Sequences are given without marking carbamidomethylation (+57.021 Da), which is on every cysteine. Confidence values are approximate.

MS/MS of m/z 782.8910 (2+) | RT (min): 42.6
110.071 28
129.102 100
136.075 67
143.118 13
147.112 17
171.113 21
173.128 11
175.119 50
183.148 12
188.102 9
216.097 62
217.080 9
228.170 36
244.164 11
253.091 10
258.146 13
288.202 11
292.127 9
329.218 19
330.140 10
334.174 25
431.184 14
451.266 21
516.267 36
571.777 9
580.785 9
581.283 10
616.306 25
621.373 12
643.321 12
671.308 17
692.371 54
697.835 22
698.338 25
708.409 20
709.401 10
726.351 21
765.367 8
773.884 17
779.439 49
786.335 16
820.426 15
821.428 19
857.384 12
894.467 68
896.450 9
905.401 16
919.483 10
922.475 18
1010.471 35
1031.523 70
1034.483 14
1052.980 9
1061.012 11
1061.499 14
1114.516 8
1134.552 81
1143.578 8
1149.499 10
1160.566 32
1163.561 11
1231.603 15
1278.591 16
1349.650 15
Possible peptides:
#1 LGYAEHDASAVYIR [confident, 99%]
Molecular formula: C70H105N19O22
Precursor mass error: -0.5 ppm
Share of listed intensity explained: 53%
Bonds covered: 12 of 13
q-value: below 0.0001
Species: Nasonia vitripennis
Observed mass: 1563.767 Da
Fragment matches:
| m/z | ion |
|---|---|
| 110.071 | imm. H |
| 136.075 | imm. Y |
| 143.118 | a2 |
| 171.113 | b2 |
| 175.119 | y1 |
| 253.091 | internal HD |
| 258.146 | internal SAV |
| 288.202 | y2 |
| 292.127 | internal GYA |
| 334.174 | b3 |
| 451.266 | y3 |
| 516.267 | y9^2 |
| 571.777 | y10-H2O^2 |
| 580.785 | y10^2 |
| 581.283 | y10^2+i |
| 616.306 | y11^2 |
| 621.373 | y5 |
| 643.321 | a6 |
| 671.308 | b6 |
| 697.835 | y12^2 |
| 698.338 | y12^2+i |
| 708.409 | y6 |
| 726.351 | y13^2 |
| 773.884 | p-H2O^2 |
| 779.439 | y7 |
| 786.335 | b7 |
| 857.384 | b8 |
| 894.467 | y8 |
| 1031.523 | y9 |
| 1114.516 | b11 |
| 1160.566 | y10 |
| 1231.603 | y11 |
Likely also present: SQNTPDTSAGNLGFR, 2+, precursor 782.87. Ions: b2 216.097, b3 330.140, b4 431.184, y8 821.428, y9 922.475, y11 1134.552, y13 1349.650

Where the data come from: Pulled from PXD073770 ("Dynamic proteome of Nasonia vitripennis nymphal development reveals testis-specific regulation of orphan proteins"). Material from Nasonia vitripennis was analysed. Digestion of the proteins employed trypsin. Tandem mass spectra were obtained on Q Exactive HF.